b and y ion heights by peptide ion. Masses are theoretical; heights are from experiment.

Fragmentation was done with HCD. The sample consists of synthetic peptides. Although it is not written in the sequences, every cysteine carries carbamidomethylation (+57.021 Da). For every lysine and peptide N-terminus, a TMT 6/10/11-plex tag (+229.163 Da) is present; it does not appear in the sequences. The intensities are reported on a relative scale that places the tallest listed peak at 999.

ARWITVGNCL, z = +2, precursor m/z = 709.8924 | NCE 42
132.102 = 155 "y1"
292.133 = 999 "y2"
301.207 = 466 "b1"
429.263 = 688 "b5^2"
457.308 = 533 "b2"
478.798 = 266 "b6^2"
507.308 = 488 "b7^2"
564.330 = 721 "b8^2"
643.388 = 211 "b3"
756.472 = 133 "b4"
857.519 = 344 "b5"
956.588 = 122 "b6"
1013.609 = 311 "b7"
1127.652 = 389 "b8"

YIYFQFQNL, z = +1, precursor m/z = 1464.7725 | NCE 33
246.145 = 20 "y2"
374.203 = 20 "y3"
393.234 = 739 "b1"
506.318 = 919 "b2"
669.381 = 999 "b3"
816.449 = 649 "b4"
944.508 = 859 "b5"
1091.576 = 260 "b6"
1219.635 = 170 "b7"
1333.678 = 80 "b8"

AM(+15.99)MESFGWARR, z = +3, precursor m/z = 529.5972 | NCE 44
175.119 = 999 "y1"
201.632 = 20 "y3^2"
294.672 = 90 "y4^2"
301.207 = 400 "b1"
323.183 = 110 "y5^2"
331.220 = 140 "y2"
396.717 = 100 "y6^2"
402.257 = 120 "y3"
440.233 = 370 "y7^2"
448.243 = 300 "b2"
504.754 = 60 "y8^2"
570.274 = 110 "y9^2"
579.283 = 100 "b3"
588.336 = 50 "y4"
645.358 = 200 "y5"
708.326 = 70 "b4"
792.426 = 40 "y6"
879.458 = 40 "y7"

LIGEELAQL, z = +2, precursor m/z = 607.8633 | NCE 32
132.102 = 30 "y1"
260.160 = 110 "y2"
331.198 = 30 "y3"
343.254 = 60 "b1"
456.338 = 80 "b2"
513.360 = 40 "b3"
642.402 = 160 "b4"
771.445 = 999 "b5"
884.529 = 509 "b6"
955.566 = 400 "b7"
1083.625 = 30 "b8"

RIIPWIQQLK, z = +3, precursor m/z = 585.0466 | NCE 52
193.639 = 999 "b1^2"
250.181 = 180 "b2^2"
306.723 = 190 "b3^2"
355.250 = 579 "b4^2"
376.276 = 869 "y1"
386.271 = 839 "b1"
448.289 = 170 "b5^2"
489.360 = 380 "y2"
499.355 = 210 "b2"
504.831 = 20 "b6^2"
568.861 = 10 "b7^2"
612.439 = 170 "b3"
617.418 = 100 "y3"
709.492 = 70 "b4"
745.477 = 40 "y4"
895.572 = 90 "b5"
1008.656 = 10 "b6"

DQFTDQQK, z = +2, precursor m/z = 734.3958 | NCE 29
345.197 = 310 "b1"
376.276 = 230 "y1"
473.256 = 190 "b2"
504.334 = 130 "y2"
620.324 = 110 "b3"
632.393 = 899 "y3"
721.372 = 90 "b4"
747.420 = 60 "y4"
836.399 = 999 "b5"
848.468 = 150 "y5"
964.457 = 100 "b6"
995.536 = 130 "y6"
1123.594 = 210 "y7"